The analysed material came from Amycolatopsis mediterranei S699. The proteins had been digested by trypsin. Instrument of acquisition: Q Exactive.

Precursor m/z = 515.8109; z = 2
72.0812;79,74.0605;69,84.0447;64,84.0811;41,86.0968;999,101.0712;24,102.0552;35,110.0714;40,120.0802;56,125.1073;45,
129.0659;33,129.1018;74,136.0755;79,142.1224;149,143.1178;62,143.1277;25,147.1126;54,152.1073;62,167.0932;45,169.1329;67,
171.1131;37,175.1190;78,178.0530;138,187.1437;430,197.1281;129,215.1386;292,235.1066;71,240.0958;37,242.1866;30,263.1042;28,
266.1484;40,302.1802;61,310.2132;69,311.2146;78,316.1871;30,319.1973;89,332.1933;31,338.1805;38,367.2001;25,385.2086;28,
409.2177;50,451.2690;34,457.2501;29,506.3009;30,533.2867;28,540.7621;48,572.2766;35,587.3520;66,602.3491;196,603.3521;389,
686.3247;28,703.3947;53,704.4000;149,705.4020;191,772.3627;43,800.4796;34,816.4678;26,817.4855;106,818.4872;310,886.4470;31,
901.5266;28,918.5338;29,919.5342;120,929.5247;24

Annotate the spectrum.
147.11 y1+ | 319.20 y3+ | 602.35 y6+ | 703.39 y7+ | 215.14 b2+ | 129.10 y1-H2O+ | 197.13 b2-H2O+ | 310.21 b3-H2O+ | 187.14 a2+ | 316.19 int TLT | 385.21 int TPSV | 72.08 Imm-V | 74.06 Imm-T | 84.08 Imm-K-NH3 | 86.10 Imm-L/I

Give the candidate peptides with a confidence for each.
LTLTPSVTAK
Probability: 99%

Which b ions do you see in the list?
b2.

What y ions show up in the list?
y1, y3, y6 and y7.

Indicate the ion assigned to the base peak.
m/z 86.0968 = Imm-L/I; the immonium ion of leucine or isoleucine.

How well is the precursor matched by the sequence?
Compared with the calculated m/z (515.8108), the error amounts to +0.2 ppm.